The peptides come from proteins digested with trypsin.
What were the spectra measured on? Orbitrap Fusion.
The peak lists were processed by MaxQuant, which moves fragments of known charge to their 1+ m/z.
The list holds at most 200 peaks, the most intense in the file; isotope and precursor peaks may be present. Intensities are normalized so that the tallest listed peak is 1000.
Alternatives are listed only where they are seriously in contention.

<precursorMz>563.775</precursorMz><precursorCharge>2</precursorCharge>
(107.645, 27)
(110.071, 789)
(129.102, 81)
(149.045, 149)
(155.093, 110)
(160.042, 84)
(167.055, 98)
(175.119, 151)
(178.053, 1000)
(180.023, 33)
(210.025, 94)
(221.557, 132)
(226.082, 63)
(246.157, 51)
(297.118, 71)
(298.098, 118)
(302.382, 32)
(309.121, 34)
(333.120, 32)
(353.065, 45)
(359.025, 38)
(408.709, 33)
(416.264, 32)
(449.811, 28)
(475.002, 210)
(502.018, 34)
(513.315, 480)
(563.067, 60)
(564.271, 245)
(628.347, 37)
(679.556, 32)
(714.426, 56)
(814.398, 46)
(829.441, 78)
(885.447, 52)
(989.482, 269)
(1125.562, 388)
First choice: HC[+57.0215]DNALAVAR 99%
PTMs: carbamidomethylation on C2; Elemental formula: C45H75N17O15S; Bond coverage: 6 of 9; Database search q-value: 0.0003; Precursor neutral mass: 1125.535 Da
Ion assignments: 110.071 (immonium H) | 175.119 (y1) | 246.157 (y2) | 298.098 (b2) | 416.264 (y4) | 714.426 (y7) | 829.441 (y8) | 989.482 (y9)